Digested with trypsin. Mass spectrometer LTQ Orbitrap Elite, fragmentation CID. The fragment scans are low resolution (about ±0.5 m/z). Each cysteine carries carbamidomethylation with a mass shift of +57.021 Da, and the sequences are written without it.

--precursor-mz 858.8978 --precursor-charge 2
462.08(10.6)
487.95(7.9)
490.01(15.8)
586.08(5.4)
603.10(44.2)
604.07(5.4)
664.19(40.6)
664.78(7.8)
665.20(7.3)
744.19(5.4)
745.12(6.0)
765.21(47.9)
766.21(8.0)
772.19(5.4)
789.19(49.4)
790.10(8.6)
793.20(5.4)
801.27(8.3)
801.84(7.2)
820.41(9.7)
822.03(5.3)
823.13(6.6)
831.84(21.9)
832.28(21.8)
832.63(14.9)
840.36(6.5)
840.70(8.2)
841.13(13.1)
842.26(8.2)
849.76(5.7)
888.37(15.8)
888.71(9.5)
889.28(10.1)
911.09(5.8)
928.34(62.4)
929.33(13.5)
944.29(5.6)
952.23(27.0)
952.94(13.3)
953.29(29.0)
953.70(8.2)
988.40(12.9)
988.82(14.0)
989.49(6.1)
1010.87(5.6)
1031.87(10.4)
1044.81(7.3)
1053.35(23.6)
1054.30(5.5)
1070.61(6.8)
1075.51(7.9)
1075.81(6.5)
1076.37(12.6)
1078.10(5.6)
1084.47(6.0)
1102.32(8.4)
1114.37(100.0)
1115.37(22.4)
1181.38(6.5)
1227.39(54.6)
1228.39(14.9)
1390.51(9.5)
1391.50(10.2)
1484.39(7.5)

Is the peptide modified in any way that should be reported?
No, there is none to report.

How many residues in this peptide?
Length: 14 residues.

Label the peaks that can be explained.
664.19 [y6], 765.21 [y7 +T], 928.34 [y8 +Y], 1114.37 [y9 +W], 1227.39 [y10 +L], 1390.51 [y11 +Y], 801.27 [y13^2 +PN], 490.01 [b4], 603.10 [b5 +L], 789.19 [b6 +W], 952.23 [b7 +Y], 1053.35 [b8 +T], 586.08 [b5-17], 772.19 [b6-17], 462.08 [a4], 849.76 [prec-18^2], 604.07 [b5 isotope], 766.21 [y7 isotope], 790.10 [b6 isotope], 929.33 [y8 isotope], 1054.30 [b8 isotope], 1115.37 [y9 isotope], 1228.39 [y10 isotope], 1391.50 [y11 isotope]

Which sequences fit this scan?
DPNYLWYTPFGESK
Confidence: 0.95

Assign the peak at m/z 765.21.
m/z 765.21 is due to y7, that is, the last 7 residues (TPFGESK), charge 1+.